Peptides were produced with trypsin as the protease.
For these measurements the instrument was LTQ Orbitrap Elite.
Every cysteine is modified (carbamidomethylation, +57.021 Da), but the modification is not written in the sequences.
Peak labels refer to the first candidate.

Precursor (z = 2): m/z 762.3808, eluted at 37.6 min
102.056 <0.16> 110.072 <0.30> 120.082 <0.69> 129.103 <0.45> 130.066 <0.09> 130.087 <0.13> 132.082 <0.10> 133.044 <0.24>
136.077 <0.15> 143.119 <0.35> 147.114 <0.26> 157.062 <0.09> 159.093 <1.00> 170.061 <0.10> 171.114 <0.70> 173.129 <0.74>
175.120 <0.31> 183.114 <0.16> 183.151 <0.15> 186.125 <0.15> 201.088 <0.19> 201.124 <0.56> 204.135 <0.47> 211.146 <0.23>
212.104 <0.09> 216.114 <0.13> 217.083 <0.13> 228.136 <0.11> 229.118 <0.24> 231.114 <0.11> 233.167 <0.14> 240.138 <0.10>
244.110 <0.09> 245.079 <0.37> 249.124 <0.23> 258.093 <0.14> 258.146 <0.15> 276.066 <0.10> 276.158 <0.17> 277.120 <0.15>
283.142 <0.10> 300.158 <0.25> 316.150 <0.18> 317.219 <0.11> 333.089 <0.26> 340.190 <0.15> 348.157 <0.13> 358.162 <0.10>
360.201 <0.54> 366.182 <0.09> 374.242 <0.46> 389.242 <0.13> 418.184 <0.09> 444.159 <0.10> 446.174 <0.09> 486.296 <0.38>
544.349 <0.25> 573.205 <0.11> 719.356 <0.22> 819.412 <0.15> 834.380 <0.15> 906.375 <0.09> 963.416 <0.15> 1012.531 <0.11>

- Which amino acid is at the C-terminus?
  Lysine [K].

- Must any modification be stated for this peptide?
  Nope.

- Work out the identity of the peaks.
  173.129 -> a2, 120.082 -> imm F, 201.124 -> b2, 204.135 -> y2, 374.242 -> y4, 129.103 -> y1-H2O, 333.089 -> internal-CDG, 147.114 -> y1, 544.349 -> y6, 133.044 -> imm C(cam), 316.150 -> internal-SLD, 183.114 -> b2-H2O, 102.056 -> imm E, 819.412 -> y8, 186.125 -> y2-H2O, 130.087 -> y1-NH3, 317.219 -> y3, 228.136 -> internal-GLG, 358.162 -> internal-LDE, 446.174 -> internal-CDGL

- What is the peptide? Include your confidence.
  * ISLDEFCDGLGLGK [almost certain]

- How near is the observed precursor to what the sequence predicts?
  The deviation from the calculated m/z of 762.3741 is +8.7 ppm.

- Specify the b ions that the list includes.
  b2.

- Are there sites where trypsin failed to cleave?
  Count: 0.

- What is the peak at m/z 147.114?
  m/z 147.114 is assigned as y1, that is, the last residue (K), charge 1+.